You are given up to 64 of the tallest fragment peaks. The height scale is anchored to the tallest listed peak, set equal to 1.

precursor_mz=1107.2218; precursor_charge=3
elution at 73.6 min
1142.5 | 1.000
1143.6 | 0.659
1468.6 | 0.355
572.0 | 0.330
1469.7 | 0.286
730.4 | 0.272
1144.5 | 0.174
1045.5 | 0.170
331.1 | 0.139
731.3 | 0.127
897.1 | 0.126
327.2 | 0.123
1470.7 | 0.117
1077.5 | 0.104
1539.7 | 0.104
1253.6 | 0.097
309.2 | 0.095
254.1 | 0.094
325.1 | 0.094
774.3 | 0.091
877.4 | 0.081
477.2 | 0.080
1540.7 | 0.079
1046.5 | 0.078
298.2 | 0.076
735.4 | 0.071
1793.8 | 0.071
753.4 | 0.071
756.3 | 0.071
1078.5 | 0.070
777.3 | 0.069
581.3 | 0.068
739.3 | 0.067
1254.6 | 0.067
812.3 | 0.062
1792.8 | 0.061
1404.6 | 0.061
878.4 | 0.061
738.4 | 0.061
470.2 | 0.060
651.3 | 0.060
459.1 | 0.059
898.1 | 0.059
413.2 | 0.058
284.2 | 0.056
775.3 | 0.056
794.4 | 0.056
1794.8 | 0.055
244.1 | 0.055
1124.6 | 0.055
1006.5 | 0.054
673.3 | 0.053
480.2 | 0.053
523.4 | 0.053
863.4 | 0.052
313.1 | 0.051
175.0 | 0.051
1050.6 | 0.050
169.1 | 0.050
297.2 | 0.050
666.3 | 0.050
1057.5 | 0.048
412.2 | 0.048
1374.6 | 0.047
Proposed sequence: SSSSQPVTPVSPVWSPGVAPTQ(+0.98)PPAFPTSNPSK (65%) or SSSSQPVTPVSPVWSPGVAPTQPPAFPTSNPSK as its M+1 isotope (10%) or SSSSQPVTPVSPVWSPGVAPTQPPAFPTSN(+0.98)PSK (5%)
Protein: Synaptopodin-2 (SYNPO2, Q9UMS6)
Residues: 767-799
Species: Homo sapiens
Neutral mass: 3318.644 Da
Matched peaks for the leading candidate:
1142.5 | 1.000 y11
1143.6 | 0.659 y11 M+1
1468.6 | 0.355 unknown
572.0 | 0.330 y11^2
1469.7 | 0.286 y14
730.4 | 0.272 y7
1144.5 | 0.174 unknown
1045.5 | 0.170 y10
331.1 | 0.139 y3 or b4-H2O
731.3 | 0.127 y7 M+1
897.1 | 0.126 y18^2
327.2 | 0.123 unknown
1470.7 | 0.117 y14 M+1
1077.5 | 0.104 unknown
1539.7 | 0.104 unknown
1253.6 | 0.097 b13
309.2 | 0.095 unknown
254.1 | 0.094 unknown
325.1 | 0.094 unknown
774.3 | 0.091 b8
877.4 | 0.081 y8
477.2 | 0.080 b5
1540.7 | 0.079 unknown
1046.5 | 0.078 y10 M+1
298.2 | 0.076 unknown
735.4 | 0.071 y14^2
1793.8 | 0.071 unknown
753.4 | 0.071 unknown
756.3 | 0.071 b8-H2O
1078.5 | 0.070 unknown
777.3 | 0.069 unknown
581.3 | 0.068 unknown
739.3 | 0.067 unknown
1254.6 | 0.067 unknown
812.3 | 0.062 b16^2
1792.8 | 0.061 unknown
1404.6 | 0.061 unknown
878.4 | 0.061 unknown
738.4 | 0.061 unknown
470.2 | 0.060 unknown
651.3 | 0.060 unknown
459.1 | 0.059 b5-H2O
898.1 | 0.059 unknown
413.2 | 0.058 unknown
284.2 | 0.056 unknown
775.3 | 0.056 b8 M+1
794.4 | 0.056 unknown
1794.8 | 0.055 unknown
244.1 | 0.055 b3-H2O
1124.6 | 0.055 y11-H2O
1006.5 | 0.054 unknown
673.3 | 0.053 b7
480.2 | 0.053 unknown
523.4 | 0.053 y10^2
863.4 | 0.052 unknown
313.1 | 0.051 y3-H2O
175.0 | 0.051 b2
1050.6 | 0.050 unknown
169.1 | 0.050 unknown
297.2 | 0.050 unknown
666.3 | 0.050 unknown
1057.5 | 0.048 b11
412.2 | 0.048 unknown
1374.6 | 0.047 unknown

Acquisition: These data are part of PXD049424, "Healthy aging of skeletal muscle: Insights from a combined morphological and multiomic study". The sample originates from Homo sapiens. Sample conditions: material: skeletal muscle biopsy; clinical group: healthy (no neuromuscular disorder); extract: whole tissue protein lysate, tryptic digest. Proteolysis: trypsin. The mass spectrometer used was Orbitrap Fusion Lumos, with HCD as the fragmentation method. The fragment scans are low resolution (about ±0.5 m/z).